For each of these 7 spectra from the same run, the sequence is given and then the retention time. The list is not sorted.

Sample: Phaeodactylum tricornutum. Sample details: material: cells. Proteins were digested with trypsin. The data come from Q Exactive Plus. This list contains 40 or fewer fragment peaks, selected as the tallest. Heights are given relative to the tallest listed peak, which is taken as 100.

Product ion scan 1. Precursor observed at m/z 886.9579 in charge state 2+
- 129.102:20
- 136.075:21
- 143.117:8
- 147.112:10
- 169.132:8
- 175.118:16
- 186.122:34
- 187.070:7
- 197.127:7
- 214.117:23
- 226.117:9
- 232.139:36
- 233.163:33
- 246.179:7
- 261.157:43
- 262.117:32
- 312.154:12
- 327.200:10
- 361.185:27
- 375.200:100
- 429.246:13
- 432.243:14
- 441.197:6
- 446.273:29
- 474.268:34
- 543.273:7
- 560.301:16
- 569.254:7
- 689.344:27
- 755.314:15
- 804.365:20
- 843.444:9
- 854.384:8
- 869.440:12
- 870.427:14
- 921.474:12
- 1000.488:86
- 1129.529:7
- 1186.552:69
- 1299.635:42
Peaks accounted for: 147.112 (y1 +K), 246.179 (y2 +V), 432.243 (y4 +GE), 560.301 (y5 +Q), 689.344 (y6 +E), 804.365 (y7 +D), 1000.488 (y9 +PV), 1129.529 (y10 +E), 1186.552 (y11 +G), 1299.635 (y12 +I), 261.157 (b2 +IF), 375.200 (b3 +N), 474.268 (b4 +V), 129.102 (y1-H2O), 543.273 (y5-NH3), 233.163 (a2), 446.273 (a4), 169.132 (internal PV-CO), 186.122 (internal NV-CO), 187.070 (internal GE), 197.127 (internal PV), 214.117 (internal NV), 262.117 (internal FN), 312.154 (internal PVD), 327.200 (internal NVI), 361.185 (internal FNV), 441.197 (internal EPVD), 569.254 (internal PVDEQ)
Candidates:
1. IFNVIGEPVDEQGEVK: 0.99
Eluted at 52.9 min

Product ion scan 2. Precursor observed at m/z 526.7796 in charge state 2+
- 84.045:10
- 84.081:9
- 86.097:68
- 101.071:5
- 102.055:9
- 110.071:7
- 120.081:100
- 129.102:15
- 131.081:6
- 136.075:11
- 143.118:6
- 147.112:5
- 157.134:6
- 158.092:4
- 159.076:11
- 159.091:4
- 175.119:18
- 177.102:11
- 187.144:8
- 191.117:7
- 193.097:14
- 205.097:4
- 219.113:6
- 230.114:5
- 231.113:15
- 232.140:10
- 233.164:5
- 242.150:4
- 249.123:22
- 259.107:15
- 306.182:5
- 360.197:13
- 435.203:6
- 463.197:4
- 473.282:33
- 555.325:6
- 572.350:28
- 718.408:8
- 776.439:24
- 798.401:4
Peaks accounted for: 175.119 (y1 +R), 232.140 (y2 +G), 360.197 (y3 +Q), 473.282 (y4 +L), 572.350 (y5 +V), 776.439 (y7 +GF), 158.092 (y1-NH3), 555.325 (y5-NH3), 259.107 (b2-H2O), 463.197 (b4-H2O), 102.055 (a1), 249.123 (a2), 177.102 (internal FG-CO), 205.097 (internal FG), 242.150 (internal LQ), 84.045 (immonium E-H2O), 86.097 (immonium L/I), 101.071 (immonium Q), 120.081 (immonium F)
Candidates:
1. EFGFVLQGR: 0.99
Eluted at 52.7 min

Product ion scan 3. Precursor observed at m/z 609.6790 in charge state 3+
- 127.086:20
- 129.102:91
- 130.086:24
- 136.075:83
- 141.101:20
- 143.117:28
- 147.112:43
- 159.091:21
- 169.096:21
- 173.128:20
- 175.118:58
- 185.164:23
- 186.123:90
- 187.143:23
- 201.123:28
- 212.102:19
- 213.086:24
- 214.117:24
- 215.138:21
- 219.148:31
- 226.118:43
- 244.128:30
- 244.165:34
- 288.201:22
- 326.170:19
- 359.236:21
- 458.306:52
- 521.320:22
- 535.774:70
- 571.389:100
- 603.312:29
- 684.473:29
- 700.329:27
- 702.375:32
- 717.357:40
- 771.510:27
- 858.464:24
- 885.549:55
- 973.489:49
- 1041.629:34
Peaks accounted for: 175.118 (y1 +R), 288.201 (y2 +L), 359.236 (y3 +A), 458.306 (y4 +V), 571.389 (y5 +I), 684.473 (y6 +I), 771.510 (y7 +S), 885.549 (y8 +N), 603.312 (b5), 717.357 (b6 +N), 700.329 (b6-NH3)
Candidates:
1. KTMEINPQNSIIVALR: 0.99
Eluted at 50.4 min

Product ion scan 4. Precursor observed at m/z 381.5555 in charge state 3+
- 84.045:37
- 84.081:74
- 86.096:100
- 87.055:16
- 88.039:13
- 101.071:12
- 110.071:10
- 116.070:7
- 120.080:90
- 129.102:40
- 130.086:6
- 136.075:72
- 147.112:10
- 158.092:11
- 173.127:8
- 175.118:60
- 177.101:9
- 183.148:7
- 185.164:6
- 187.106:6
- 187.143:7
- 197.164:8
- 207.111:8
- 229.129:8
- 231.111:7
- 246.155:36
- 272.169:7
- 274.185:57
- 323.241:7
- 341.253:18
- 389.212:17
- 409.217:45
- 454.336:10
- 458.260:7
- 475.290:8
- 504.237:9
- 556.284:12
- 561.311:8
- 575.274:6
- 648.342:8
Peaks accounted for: 175.118 (y1 +R), 274.185 (y2 +V), 389.212 (y3 +D), 504.237 (y4 +D), 575.274 (y5 +A), 341.253 (b3 +KLV), 454.336 (b4 +L), 158.092 (y1-NH3), 323.241 (b3-H2O), 84.081 (immonium K-NH3), 86.096 (immonium L/I), 87.055 (immonium N), 88.039 (immonium D)
Candidates:
1. KLVLNADDVR: 0.99
Eluted at 25.3 min

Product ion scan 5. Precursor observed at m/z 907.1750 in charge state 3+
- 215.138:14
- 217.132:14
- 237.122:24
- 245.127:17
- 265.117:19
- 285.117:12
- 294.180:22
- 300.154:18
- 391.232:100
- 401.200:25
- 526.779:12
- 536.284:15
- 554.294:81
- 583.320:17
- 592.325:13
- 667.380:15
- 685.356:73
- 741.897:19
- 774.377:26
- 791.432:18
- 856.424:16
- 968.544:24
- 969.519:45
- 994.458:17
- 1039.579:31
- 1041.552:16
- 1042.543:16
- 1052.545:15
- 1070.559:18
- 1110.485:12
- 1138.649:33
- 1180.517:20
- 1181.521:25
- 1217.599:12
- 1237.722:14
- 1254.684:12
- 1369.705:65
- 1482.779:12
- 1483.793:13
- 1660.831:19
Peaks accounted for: 294.180 (y2 +FK), 391.232 (y3 +P), 554.294 (y4 +Y), 667.380 (y5 +L), 968.544 (y8 +STL), 1039.579 (y9 +A), 1138.649 (y10 +V), 1237.722 (y11 +V), 265.117 (b2 +TY), 856.424 (b7), 969.519 (b8 +I), 1070.559 (b9 +T), 592.325 (b10^2+ +L), 1254.684 (b11 +A), 1369.705 (b12 +D), 685.356 (b12^2+), 1482.779 (b13 +I), 741.897 (b13^2+), 791.432 (b14^2+ +V), 536.284 (y4-H2O), 1052.545 (b9-H2O), 526.779 (b9-H2O^2+), 583.320 (b10-H2O^2+), 237.122 (a2), 215.138 (internal IT), 217.132 (internal PF-CO), 245.127 (internal PF), 300.154 (internal LAD), 401.200 (internal TLAD), 1483.793 (b13 isotope)
Candidates:
1. TYLVNHQITLADIVVASTLLYPFK: 0.99
Eluted at 93.4 min

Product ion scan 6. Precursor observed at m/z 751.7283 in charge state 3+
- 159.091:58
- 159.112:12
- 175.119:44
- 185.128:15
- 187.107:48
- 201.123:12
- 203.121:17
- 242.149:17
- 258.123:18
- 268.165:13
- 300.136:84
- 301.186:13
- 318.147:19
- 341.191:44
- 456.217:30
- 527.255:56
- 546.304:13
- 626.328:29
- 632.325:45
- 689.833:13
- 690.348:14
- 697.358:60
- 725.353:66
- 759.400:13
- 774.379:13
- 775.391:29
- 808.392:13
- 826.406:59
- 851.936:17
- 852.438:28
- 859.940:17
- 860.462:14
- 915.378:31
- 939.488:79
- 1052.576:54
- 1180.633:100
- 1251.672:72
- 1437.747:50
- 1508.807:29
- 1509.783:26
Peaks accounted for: 341.191 (y3 +GHK), 456.217 (y4 +D), 527.255 (y5 +A), 626.328 (y6 +V), 697.358 (y7 +A), 826.406 (y8 +E), 939.488 (y9 +L), 1052.576 (y10 +I), 1180.633 (y12 +GA), 1251.672 (y13 +A), 1437.747 (y14 +W), 1508.807 (y15 +A), 187.107 (b2 +VS), 318.147 (b3 +M), 808.392 (y8-H2O), 300.136 (b3-H2O), 159.112 (a2), 185.128 (internal IA), 242.149 (internal GIA), 258.123 (internal AW), 159.091 (immonium W)
Candidates:
1. VSMVGTGIAWAGAILEAVADGHK: 0.99
Eluted at 93.9 min

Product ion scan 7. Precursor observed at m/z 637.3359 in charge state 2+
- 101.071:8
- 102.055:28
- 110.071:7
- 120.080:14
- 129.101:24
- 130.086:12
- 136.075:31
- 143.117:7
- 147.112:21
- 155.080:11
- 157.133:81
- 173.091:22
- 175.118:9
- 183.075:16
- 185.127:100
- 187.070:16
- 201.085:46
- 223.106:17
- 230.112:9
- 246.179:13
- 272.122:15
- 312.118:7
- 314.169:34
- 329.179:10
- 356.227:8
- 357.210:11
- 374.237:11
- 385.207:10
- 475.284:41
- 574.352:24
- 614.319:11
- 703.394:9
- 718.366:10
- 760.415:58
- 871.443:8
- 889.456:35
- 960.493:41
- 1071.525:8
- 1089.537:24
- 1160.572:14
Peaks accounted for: 147.112 (y1 +K), 246.179 (y2 +V), 374.237 (y3 +Q), 475.284 (y4 +T), 574.352 (y5 +V), 703.394 (y6 +E), 760.415 (y7 +G), 889.456 (y8 +E), 960.493 (y9 +A), 1089.537 (y10 +E), 1160.572 (y11 +A), 185.127 (b2 +LA), 314.169 (b3 +E), 385.207 (b4 +A), 129.101 (y1-H2O), 130.086 (y1-NH3), 356.227 (y3-H2O), 357.210 (y3-NH3), 871.443 (y8-H2O), 1071.525 (y10-H2O), 157.133 (a2), 173.091 (internal AE-CO), 183.075 (internal AE-H2O), 187.070 (internal EG), 201.085 (internal AE), 230.112 (internal TQ), 272.122 (internal AEA), 329.179 (internal VTQ), 101.071 (immonium Q), 102.055 (immonium E)
Candidates:
1. LAEAEGEVTQVK: 0.99
Eluted at 24.2 min